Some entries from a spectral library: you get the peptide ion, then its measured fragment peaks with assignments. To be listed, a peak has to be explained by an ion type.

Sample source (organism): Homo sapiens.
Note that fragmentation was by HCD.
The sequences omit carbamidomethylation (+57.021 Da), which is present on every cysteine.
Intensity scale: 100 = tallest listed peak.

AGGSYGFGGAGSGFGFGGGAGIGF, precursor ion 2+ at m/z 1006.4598
120.0817/100 <immonium F>
129.0669/13 <b2>
136.0767/20 <immonium Y>
143.1188/54 <internal-GI-28>
166.0873/38 <y1>
171.1138/32 <internal-GI>
186.0884/23 <b3>
205.0981/12 <y2-18>
223.1091/94 <y2>
228.1357/17 <internal-GIG>
243.1104/29 <internal-GGAG>
255.1105/19 <b4-18>
273.1209/16 <b4>
299.1736/14 <internal-GAGI>
319.1420/12 <internal-GFGG>
336.1921/12 <y3>
375.2053/13 <y4-18>
393.2152/12 <y4>
408.1905/15 <a5>
418.1750/20 <b5-18>
436.1854/12 <b5>
475.1960/13 <b6-18>
612.2821/16 <a7>
622.2661/32 <b7-18>
635.3204/13 <y8>
640.2767/22 <b7>
679.2866/17 <b8-18>
736.3090/17 <b9-18>
807.3470/25 <b10-18>
825.3581/21 <b10>
839.4114/15 <y10>
951.4041/12 <b12-18>
1155.4895/14 <b14-18>
1173.5027/17 <b14>
1212.5118/15 <b15-18>
1230.5266/23 <b15>
1658.7135/15 <b21-18>
1676.7184/14 <b21>
1677.7291/18 <b21 isotope>
Probability: 0.99

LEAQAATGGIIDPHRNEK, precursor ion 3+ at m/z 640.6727
101.0720/11 <immonium Q>
102.0560/13 <immonium E>
110.0723/9 <immonium H>
129.1031/14 <y1-18>
130.0871/6 <y1-17>
147.1136/12 <y1>
155.0824/13 <internal-AT-18>
173.0931/11 <internal-AT>
200.1041/35 <internal-AQ>
215.1403/93 <a2>
243.1353/95 <b2>
271.1416/21 <internal-AQA>
301.1527/6 <internal-AATG>
311.1369/11 <internal-EAQ-18>
314.1723/17 <b3>
329.1475/6 <internal-EAQ>
329.1827/6 <internal-TGGI>
390.7114/25 <y6^2+>
505.2672/6 <internal-PHRN>
546.3033/7 <y4>
589.8220/6 <y10^2+>
618.3317/20 <y11^2+>
668.8558/31 <y12^2+>
704.3751/49 <y13^2+>
730.8865/6 <y14-18^2+>
731.3872/7 <y14-17^2+>
739.8935/67 <y14^2+>
763.3914/6 <y6-17>
780.4160/100 <y6>
794.9163/6 <y15-18^2+>
795.4114/23 <y15-17^2+>
803.9233/15 <y15^2+>
830.4357/7 <y16-18^2+>
839.4421/56 <y16^2+>
894.9608/6 <y17-18^2+>
895.4478/26 <y7>
903.9692/12 <y17^2+>
1008.5306/17 <y8>
1235.6586/11 <y11>
1336.7051/9 <y12>
Probability: 0.99

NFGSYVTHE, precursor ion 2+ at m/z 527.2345
110.0717/9 <immonium H>
120.0811/61 <immonium F>
136.0757/8 <immonium Y>
148.0604/1 <y1>
201.1239/2 <internal-VT>
205.0981/2 <internal-FG>
234.1237/100 <a2>
239.1139/7 <internal-TH>
245.0928/5 <b2-17>
262.1185/31 <b2>
267.1087/5 <y2-18>
285.1194/27 <y2>
302.1137/6 <b3-17>
319.1401/5 <b3>
386.1674/25 <y3>
389.1461/1 <b4-17>
485.2355/15 <y4>
518.7249/2 <parent-17^2+>
648.2981/17 <y5>
735.3321/13 <y6>
774.3370/10 <y7-18>
792.3536/72 <y7>
939.4218/5 <y8>
Probability: 0.99